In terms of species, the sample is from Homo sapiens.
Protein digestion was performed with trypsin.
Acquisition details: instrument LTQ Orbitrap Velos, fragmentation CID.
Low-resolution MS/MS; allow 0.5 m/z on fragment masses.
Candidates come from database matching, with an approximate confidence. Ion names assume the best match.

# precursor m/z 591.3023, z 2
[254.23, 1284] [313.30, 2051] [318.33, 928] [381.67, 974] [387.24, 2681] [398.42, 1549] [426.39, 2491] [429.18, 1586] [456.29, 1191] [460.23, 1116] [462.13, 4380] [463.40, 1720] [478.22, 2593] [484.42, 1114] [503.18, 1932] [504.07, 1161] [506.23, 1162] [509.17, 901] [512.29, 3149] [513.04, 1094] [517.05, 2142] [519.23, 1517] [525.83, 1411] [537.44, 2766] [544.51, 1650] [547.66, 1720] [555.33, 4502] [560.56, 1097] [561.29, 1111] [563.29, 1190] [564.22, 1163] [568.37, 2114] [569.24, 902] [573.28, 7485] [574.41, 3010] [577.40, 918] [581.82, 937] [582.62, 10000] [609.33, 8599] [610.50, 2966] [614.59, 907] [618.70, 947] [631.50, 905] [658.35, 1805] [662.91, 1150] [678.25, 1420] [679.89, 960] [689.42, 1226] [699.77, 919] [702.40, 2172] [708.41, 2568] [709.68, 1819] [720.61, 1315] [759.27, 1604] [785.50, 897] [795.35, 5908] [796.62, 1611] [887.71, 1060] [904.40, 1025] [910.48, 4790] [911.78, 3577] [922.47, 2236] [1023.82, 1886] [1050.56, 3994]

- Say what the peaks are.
  b3-H2O 254.23; b4 387.24; y7++ 398.42; y4 462.13; y9++ 512.29; b6-H2O 555.33; b6 573.28; b6 isotope 574.41; precursor-H2O++ 582.62; y5 609.33; y5 isotope 610.50; b7-H2O 702.40; y6 708.41; y7 795.35; b9-H2O 904.40; y8 910.48; b9 922.47; b10 1050.56

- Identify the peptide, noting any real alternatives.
  - ASLDSVFSDKL 99%